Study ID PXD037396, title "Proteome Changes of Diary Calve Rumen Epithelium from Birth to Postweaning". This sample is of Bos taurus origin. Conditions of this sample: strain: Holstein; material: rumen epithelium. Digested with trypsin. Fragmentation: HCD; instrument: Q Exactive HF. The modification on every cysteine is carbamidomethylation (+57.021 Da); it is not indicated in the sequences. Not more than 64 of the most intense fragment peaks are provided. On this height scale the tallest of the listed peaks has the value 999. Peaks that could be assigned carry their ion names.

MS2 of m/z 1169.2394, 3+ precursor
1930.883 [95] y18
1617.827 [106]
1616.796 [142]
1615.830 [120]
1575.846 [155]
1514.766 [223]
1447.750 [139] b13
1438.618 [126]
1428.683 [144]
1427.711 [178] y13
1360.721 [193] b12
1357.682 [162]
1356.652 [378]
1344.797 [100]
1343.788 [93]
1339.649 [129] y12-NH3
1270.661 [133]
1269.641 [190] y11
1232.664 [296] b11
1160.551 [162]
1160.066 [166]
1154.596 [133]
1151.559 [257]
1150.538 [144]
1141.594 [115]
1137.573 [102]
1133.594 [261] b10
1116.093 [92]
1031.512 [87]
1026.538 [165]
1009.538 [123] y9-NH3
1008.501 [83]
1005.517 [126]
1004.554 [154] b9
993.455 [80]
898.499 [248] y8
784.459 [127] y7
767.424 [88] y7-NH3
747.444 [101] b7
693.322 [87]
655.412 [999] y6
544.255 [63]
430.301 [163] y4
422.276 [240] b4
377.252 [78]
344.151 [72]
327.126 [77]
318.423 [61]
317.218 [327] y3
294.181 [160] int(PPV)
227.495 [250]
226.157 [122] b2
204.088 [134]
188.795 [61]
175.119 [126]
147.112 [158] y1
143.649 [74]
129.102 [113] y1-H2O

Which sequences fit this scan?
- KPPVPLDWAEVQSQGEETSASDQQNEPQLGLK (prob. 0.99)

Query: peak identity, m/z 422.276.
That peak, m/z 422.276, is b4: the first 4 residues (KPPV), charge 1+.

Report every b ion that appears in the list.
b2, b4, b7, b9, b10, b11, b12 and b13.